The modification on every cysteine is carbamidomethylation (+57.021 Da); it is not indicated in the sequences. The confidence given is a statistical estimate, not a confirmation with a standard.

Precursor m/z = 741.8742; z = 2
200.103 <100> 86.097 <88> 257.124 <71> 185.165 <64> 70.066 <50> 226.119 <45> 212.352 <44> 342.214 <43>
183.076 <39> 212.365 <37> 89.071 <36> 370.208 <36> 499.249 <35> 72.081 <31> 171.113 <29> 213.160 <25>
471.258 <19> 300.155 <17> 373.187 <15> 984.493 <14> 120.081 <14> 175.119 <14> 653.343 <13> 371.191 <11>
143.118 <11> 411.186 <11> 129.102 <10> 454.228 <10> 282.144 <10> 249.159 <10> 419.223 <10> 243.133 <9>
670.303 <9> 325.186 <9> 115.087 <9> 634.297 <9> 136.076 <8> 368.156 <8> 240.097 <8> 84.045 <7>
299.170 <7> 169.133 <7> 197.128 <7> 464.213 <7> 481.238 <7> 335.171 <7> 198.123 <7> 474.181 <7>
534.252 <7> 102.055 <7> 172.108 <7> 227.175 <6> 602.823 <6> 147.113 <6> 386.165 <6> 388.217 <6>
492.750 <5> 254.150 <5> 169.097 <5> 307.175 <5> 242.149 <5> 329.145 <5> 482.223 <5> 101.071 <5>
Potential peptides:
1) AQGLEPAYSFMIR (confidence 0.99)
Modifications: none | Formula: C67H103N17O19S | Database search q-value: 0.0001
Explained peaks: b2 = 200.103, imm(L/I) = 86.097, b3 = 257.124, imm(P) = 70.066, a4 = 342.214, b2-NH3 = 183.076, b4 = 370.208, b5 = 499.249, internal GL = 171.113, a5 = 471.258, internal GLE = 300.155, y8 = 984.493, imm(F) = 120.081, y1 = 175.119, y5 = 653.343, internal GL-CO = 143.118, internal GLE-H2O = 282.144, internal LE = 243.133, imm(Y) = 136.076, b3-NH3 = 240.097, imm(E-H2O) = 84.045, internal QGL = 299.170, b5-H2O = 481.238, imm(E) = 102.055, a2 = 172.108, y8++ = 492.750, internal PA = 169.097, b5-NH3 = 482.223, imm(Q) = 101.071

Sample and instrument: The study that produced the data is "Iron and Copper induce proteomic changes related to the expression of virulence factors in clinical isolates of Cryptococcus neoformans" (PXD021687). In terms of species, the sample is from Cryptococcus neoformans VNI. Sample details: strain: clinical isolate 2807 (VNI); material: cytoplasmic protein extract of yeast cells; medium: minimal medium. Peptides were produced with trypsin as the protease. The measurements were made on Q Exactive HF.